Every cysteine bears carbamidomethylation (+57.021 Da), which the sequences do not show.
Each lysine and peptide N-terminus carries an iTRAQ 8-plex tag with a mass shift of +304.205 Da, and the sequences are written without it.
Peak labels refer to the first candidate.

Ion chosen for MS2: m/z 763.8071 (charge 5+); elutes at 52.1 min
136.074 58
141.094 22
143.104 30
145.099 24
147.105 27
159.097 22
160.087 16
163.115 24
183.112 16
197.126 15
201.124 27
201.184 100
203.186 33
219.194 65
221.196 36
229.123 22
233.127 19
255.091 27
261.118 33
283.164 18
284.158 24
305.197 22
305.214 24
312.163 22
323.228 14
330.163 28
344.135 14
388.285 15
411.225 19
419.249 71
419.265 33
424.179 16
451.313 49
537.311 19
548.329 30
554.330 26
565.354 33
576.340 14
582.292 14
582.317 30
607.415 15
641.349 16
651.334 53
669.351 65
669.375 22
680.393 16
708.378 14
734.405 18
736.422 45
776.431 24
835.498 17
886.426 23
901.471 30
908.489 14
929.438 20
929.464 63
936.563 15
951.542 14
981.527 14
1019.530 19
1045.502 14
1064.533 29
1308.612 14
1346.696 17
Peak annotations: y1 451.313 | y2 565.354 | y4 736.422 | y5 835.498 | y19 3+ 908.489 | b1 419.249 | b2 582.317 | b3 669.351 | b5 929.464 | y2-NH3 548.329 | y10-NH3 2+ 680.393 | b3-H2O 651.334 | a2 554.330 | a3 641.349 | a5 901.471 | internal TID 330.163 | imm(Y) 136.074 | tag ion 305.214
Peptide candidates:
1. NYSPYYNTIDDLKDQIVDLTVGNNK 90%
Mods: only the fixed ones | Elemental formula: C149[13C]21H268N41[15N]3O54 | Precursor error: -5.3 ppm | Intensity explained: 38% | Bonds covered: 9 of 24 | Source protein: Keratin, type I cytoskeletal 9 (KRT9, P35527) | Position in protein: 200-224 | Species: Homo sapiens | Observed mass: 3813.999 Da | Order not shown by the fragments: P4-Y5, N7-T20, G22-N23

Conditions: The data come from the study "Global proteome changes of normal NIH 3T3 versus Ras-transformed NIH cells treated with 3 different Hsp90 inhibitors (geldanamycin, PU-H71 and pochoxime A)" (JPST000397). Sample organism: Mus musculus. Recorded for this sample: material: cultured fibroblast cells; time: 24 h treatment; medium: DMEM with 10% fetal bovine serum; mixed in run: normal NIH-3T3 and Ras-transformed NIH-3T3 cells treated with vehicle (DMSO), geldanamycin, PU-H71 or pochoxime A. The peptides come from proteins digested with trypsin. The measurements were made on TripleTOF 5600.